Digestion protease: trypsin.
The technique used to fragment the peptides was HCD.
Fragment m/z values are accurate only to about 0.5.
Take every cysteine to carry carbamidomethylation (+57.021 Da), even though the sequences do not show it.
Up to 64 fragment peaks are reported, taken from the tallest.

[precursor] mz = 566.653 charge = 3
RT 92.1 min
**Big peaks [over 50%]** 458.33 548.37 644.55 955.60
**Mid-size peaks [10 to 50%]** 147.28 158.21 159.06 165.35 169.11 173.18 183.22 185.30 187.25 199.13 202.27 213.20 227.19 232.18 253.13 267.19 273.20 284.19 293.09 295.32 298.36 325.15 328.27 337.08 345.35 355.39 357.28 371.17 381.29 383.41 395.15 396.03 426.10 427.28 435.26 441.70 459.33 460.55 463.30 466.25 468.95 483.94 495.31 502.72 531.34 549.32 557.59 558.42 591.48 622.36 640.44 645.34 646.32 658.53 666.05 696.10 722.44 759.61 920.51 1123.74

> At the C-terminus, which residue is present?
R = arginine.

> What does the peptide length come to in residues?
The peptide has 17 residues.

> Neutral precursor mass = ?
1696.937 Da, obtained as 3 × (m/z − 1.00728).

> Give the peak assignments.
158.21 -> y1-NH3; 232.18 -> y2; 298.36 -> b3; 328.27 -> y3-NH3; 345.35 -> y3; 458.33 -> y4; 459.33 -> y4 iso1; 557.59 -> y5; 558.42 -> y5 iso1; 640.44 -> b7; 644.55 -> y6; 955.60 -> b10

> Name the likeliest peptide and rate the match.
VPTPTGSISDVSVILGR - 99%

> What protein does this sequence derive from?
Glyceraldehyde-3-phosphate dehydrogenase (DR_1343, Q9RUP1), residues 231 to 247.

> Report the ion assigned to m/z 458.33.
That peak, m/z 458.33, is y4: the last 4 residues (ILGR), charge 1+.

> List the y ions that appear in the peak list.
y2, y3, y4, y5 and y6.